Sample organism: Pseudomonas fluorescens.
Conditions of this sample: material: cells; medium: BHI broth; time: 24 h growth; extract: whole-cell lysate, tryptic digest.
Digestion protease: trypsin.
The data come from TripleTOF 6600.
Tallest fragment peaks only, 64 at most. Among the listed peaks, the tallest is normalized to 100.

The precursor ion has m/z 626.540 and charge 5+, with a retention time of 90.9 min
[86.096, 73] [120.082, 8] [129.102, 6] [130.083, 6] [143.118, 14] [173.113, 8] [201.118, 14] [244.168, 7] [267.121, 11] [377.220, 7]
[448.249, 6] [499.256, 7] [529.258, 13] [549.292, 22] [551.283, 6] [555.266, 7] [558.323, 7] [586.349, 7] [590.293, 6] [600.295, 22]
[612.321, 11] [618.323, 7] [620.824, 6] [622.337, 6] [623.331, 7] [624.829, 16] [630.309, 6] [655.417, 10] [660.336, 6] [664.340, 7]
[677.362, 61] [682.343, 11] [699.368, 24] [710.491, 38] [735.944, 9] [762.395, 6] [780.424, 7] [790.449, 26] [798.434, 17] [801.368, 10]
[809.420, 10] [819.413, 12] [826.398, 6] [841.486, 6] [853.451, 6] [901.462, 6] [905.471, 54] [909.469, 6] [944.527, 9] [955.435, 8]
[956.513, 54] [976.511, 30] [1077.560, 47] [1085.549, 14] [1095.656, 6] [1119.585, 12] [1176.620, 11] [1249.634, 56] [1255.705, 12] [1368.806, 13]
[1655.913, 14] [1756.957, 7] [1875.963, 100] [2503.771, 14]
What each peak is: 710.49 (y6) | 1255.71 (y11) | 1368.81 (y12) | 1655.91 (y15) | 1756.96 (y16) | 499.26 (b6) | 1249.63 (b25-H2O^2+) | 86.10 (imm L/I)
Candidates, best first:
  AGDIAALIGM(ox)KDVTTGETLC(cam)DAAKPIILVR, probability 60%
Precursor neutral mass: 3127.664 Da
Probably mixed in: MYDWLNALPK, charge 2, m/z 625.81; its peaks: 655.42 (y6) | 841.49 (y7) | 956.51 (y8) | 1119.59 (y9)